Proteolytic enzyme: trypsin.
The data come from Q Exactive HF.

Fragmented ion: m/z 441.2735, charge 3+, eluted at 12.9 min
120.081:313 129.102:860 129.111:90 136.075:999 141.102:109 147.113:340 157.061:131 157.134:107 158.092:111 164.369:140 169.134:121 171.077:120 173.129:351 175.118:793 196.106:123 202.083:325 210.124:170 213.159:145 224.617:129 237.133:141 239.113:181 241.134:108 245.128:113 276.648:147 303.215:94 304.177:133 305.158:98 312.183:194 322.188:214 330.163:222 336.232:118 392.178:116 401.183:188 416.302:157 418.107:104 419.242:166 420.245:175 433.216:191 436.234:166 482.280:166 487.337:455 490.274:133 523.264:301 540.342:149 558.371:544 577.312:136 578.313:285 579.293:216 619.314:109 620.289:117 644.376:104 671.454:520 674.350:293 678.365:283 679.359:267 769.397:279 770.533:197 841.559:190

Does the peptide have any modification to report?
No modifications to list.

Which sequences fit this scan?
NKTHAVLAALKR
Conf.: confident

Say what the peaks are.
[(175.118, "y1"), (303.215, "y2"), (416.302, "y3"), (487.337, "y4"), (558.371, "y5"), (671.454, "y6"), (336.232, "y6^2"), (770.533, "y7"), (841.559, "y8"), (540.342, "y10^2"), (241.134, "b4^2"), (276.648, "b5^2"), (158.092, "y1-NH3")]

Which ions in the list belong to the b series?
b4 and b5.

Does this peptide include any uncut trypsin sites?
2 found, after K2 and K11.